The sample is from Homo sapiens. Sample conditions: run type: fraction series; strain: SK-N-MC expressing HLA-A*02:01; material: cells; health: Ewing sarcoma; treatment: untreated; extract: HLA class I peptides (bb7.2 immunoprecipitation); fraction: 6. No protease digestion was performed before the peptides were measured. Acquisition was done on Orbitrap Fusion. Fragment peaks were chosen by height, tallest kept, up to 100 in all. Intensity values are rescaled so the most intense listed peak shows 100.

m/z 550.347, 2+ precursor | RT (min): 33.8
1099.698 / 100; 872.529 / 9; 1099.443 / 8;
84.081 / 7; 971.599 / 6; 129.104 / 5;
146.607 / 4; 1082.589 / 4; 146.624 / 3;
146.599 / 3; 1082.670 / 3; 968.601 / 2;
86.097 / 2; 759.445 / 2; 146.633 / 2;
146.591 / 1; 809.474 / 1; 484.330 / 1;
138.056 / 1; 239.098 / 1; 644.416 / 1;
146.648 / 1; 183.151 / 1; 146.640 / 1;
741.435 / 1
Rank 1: KVIDRKVEL
Estimated confidence: 90%
Other possibilities: none
Formula: C49H90N14O14
Calculated mass: 1098.6761 Da
Matched intensity: 76%
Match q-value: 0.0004
Residues the ladder does not order: R5-E8
Assigned peaks:
84.081 → immonium K-NH3
86.097 → immonium L/I
644.416 → y5
741.435 → y6-H2O
759.445 → y6
872.529 → y7
968.601 → b8
971.599 → y8
1099.698 → precursor